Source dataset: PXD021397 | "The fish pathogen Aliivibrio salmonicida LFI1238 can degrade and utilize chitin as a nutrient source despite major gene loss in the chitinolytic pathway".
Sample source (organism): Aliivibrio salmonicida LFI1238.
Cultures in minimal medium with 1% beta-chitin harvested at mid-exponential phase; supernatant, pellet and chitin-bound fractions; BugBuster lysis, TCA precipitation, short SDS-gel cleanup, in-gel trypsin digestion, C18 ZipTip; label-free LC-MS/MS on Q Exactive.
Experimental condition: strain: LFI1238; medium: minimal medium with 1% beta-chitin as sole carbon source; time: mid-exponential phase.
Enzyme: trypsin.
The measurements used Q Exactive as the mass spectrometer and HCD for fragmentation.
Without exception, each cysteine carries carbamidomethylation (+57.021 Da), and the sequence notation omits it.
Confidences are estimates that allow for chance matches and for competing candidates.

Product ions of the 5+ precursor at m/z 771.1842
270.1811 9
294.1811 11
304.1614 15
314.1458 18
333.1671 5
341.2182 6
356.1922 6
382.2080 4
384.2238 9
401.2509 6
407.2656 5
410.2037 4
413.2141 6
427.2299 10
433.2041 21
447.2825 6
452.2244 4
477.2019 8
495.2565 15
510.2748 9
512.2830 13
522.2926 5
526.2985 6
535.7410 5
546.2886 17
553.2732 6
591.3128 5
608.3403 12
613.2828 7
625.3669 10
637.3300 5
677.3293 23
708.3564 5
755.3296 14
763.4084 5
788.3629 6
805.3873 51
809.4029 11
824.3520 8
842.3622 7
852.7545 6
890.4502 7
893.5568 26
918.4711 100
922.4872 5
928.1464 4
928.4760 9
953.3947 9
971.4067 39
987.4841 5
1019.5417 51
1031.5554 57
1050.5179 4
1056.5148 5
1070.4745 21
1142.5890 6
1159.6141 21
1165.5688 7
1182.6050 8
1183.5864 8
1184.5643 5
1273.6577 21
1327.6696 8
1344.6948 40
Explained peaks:
294.18: y2
333.17: b3-H2O
341.22: internal-LLN
407.27: y3
452.22: b4
477.20: b9-H2O^2
510.27: y9^2
522.29: y4
535.74: b10^2
553.27: b5
613.28: internal-PLTADD
708.36: y6
755.33: b7
809.40: y7
824.35: b8-H2O
842.36: b8
852.75: y22^3
890.45: y23^3
922.49: y8
928.15: y24^3
928.48: y24^3 M+1
953.39: b9-H2O
971.41: b9
987.48: y17^2
1019.54: y9
1070.47: b10
1182.61: y10
First choice: HVNTTSDSEVLLNIFAHHLDSTTHYPLTADDIFK
Assignment confidence: 99%
Modifications: none; Chemical formula: C172H259N45O56; Precursor mass error: +1.1 ppm; Cleavages seen: 17 of 33; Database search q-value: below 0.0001; Species: Aliivibrio salmonicida; Measured neutral mass: 3850.885 Da; Order taken from the database: H1-T4, S6-D7, N13-H17, H18-H24, A29-D30, F33-K34
Likely co-fragmented peptide: VVANQIIQMLEER/2 at m/z 771.92, with b3 270.18, y2 304.16, b4 384.22, y3 433.20, b5 512.28, y4 546.29, b6 625.37, y5 677.33, y6 805.39, y7 918.47, y8 1031.56, y9 1159.61, y10 1273.66, y11 1344.69